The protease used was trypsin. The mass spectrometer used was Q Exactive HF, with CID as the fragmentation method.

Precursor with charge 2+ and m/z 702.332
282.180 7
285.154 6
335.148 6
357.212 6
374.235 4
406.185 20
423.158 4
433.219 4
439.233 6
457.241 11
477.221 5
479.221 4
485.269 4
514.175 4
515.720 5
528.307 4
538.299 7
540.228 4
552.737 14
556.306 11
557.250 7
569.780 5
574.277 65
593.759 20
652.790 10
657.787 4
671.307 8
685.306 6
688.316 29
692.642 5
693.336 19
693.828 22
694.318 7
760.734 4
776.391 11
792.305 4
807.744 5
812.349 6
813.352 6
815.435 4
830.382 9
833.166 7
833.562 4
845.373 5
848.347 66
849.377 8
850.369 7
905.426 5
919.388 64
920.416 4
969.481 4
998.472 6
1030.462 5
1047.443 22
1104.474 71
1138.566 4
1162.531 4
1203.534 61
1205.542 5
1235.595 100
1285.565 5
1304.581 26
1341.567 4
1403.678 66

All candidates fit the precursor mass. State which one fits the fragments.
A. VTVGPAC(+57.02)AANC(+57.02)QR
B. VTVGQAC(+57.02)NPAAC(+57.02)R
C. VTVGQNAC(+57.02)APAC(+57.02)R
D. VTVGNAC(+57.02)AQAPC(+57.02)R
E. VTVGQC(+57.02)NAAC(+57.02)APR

Result: B, VTVGQAC(+57.02)NPAAC(+57.02)R.

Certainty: almost certain, 99%
Peak labels: 282.180 b3-H2O, 285.154 int VGQ, 335.148 y2, 357.212 b4, 406.185 y3, 477.221 y4, 485.269 b5, 515.720 y9-NH3++, 538.299 b6-H2O, 552.737 y10++, 556.306 b6, 557.250 y5-NH3, 574.277 y5, 593.759 y11-NH3++, 652.790 y12++, 688.316 y6, 813.352 b8-NH3, 830.382 b8, 848.347 y7, 919.388 y8, 998.472 b10, 1047.443 y9, 1104.474 y10, 1203.534 y11, 1304.581 y12